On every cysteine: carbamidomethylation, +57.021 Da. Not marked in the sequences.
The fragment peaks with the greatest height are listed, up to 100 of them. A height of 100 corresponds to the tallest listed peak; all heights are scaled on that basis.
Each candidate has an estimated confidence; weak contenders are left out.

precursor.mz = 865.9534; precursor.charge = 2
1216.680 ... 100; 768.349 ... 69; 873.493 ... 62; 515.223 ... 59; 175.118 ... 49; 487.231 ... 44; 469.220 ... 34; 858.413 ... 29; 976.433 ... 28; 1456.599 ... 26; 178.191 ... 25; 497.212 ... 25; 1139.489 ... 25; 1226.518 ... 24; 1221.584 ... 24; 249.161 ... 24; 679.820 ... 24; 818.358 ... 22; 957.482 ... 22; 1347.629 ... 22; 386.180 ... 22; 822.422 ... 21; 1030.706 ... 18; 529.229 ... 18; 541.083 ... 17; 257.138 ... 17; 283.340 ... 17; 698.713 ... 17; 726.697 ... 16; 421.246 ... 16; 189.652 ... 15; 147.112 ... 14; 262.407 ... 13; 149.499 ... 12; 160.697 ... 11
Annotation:
ion	m/z
y1 +K	147.11
y7	873.49
y10 +PFV	1216.68
b4	515.22
b7 +PFV	858.41
b11++	679.82
b4-H2O	497.21
a4	487.23
internal TFH	386.18
Sequence: ETFHPFVPEHHLIK (90%)
Mods: none | Chemical formula: C83H119N21O20 | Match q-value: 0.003 | Source protein: Glycoprotein-N-acetylgalactosamine 3-beta-galactosyltransferase 1 (C1GALT1, Q9NS00) | Location: 264-277 | Species: Homo sapiens | Observed mass: 1729.892 Da | Residues whose order the peaks leave open: E1-H4, P5-V7, P8-H11

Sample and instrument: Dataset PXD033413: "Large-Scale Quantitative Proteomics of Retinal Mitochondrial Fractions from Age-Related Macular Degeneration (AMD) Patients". The origin of the sample is Homo sapiens. Experimental condition: material: retinal pigment epithelium, organelle-enriched fraction; clinical group: no AMD (Minnesota Grading System stage 1). The proteins were cleaved with trypsin. MS instrument: Orbitrap Fusion Lumos.